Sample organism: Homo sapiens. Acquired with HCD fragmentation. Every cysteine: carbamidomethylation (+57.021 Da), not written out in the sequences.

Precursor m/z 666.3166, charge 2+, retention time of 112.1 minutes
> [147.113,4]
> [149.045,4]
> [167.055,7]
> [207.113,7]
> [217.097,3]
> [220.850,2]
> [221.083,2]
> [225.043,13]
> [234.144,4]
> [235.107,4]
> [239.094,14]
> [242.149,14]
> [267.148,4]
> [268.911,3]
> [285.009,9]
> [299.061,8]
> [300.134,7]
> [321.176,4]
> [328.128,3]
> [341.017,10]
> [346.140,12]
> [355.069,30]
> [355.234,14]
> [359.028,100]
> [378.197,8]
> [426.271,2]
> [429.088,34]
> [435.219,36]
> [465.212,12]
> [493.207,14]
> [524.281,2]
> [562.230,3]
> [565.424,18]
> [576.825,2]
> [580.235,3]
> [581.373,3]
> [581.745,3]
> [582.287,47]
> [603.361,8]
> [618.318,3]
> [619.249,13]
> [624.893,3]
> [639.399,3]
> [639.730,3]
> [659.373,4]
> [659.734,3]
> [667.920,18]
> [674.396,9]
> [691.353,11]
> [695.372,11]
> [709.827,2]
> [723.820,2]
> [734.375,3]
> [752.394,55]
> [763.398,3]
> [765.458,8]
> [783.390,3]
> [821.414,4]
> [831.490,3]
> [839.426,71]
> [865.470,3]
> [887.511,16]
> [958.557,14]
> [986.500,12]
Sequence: (-17.03)-QSFFSGLFGGSSK [99%]
Intensity explained: 44%
Cleavages seen: 10 of 12
From protein: Alpha-soluble NSF attachment protein (NAPA, P54920)
Location: 25-37
Species: Homo sapiens
Marked peaks: 147.113 (y1) | 207.113 (SF-CO internal) | 217.097 (SF-H2O internal) | 234.144 (y2) | 235.107 (SF internal) | 321.176 (y3) | 328.128 (b3-H2O) | 346.140 (b3) | 378.197 (y4) | 435.219 (y5) | 465.212 (a4) | 493.207 (b4) | 562.230 (b5-H2O) | 580.235 (b5) | 582.287 (y6) | 619.249 (b6-H2O) | 695.372 (y7) | 734.375 (y8-H2O) | 752.394 (y8) | 821.414 (y9-H2O) | 839.426 (y9) | 986.500 (y10)